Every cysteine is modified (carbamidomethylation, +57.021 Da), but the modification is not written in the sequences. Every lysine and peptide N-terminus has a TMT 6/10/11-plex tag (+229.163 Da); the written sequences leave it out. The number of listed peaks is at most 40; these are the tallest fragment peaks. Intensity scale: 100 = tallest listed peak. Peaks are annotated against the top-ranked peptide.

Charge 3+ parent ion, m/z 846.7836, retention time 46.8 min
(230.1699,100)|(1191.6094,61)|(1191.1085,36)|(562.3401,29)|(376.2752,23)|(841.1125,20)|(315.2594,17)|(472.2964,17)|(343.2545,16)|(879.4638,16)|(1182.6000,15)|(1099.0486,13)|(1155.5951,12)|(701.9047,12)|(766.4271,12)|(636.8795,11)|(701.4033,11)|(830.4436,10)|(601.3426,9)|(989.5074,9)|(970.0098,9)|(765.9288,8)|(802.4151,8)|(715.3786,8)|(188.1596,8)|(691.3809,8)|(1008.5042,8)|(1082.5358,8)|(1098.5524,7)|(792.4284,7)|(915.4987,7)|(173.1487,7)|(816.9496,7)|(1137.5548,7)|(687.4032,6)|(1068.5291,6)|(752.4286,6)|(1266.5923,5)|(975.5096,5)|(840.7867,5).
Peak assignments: y(1) 376.2752; y(3) 562.3401; y(4) 691.3809; y(5) 792.4284; y(6) 879.4638; y(7) 1008.5042; y(8) 1137.5548; y(9) 1266.5923; y(15)^2 1098.5524; b(1) 343.2545; b(2) 472.2964; b(3) 601.3426; b(4) 715.3786; b(5) 802.4151; b(6) 915.4987; b(7)^2 636.8795; b(8)^2 701.4033; b(9)^2 765.9288; b(10)^2 830.4436; a(1) 315.2594; prec-H2O^3 840.7867; prec-NH3^3 841.1125; whole tag 230.1699; b(8)^2 iso1 701.9047; b(9)^2 iso1 766.4271; y(15)^2 iso1 1099.0486
Best candidate: IEENSLKEEESTEGEK (very high, 99%)
Mods: only the fixed ones; Molecular formula: C99[13C]12H183N22[15N]3O41; Monoisotopic mass: 2537.3317 Da; Share of listed intensity explained: 67%; Backbone bonds with an ion: 14 of 15; Protein: Chromodomain-helicase-DNA-binding protein 4 (Chd4, Q6PDQ2); Position in protein: 1559-1574; Taxon: Mus musculus; Observed mass: 2537.329 Da; Order not fixed by the main ion series: G14-E15

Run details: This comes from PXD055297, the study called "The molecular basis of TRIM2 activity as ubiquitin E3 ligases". The study covers Homo sapiens and Mus musculus. The sample: method: TMT isobaric labelling, high pH reversed-phase fractionation, nanoLC-MS/MS DDA; fraction: fraction 7. Enzyme: trypsin. Method used for fragmentation: HCD.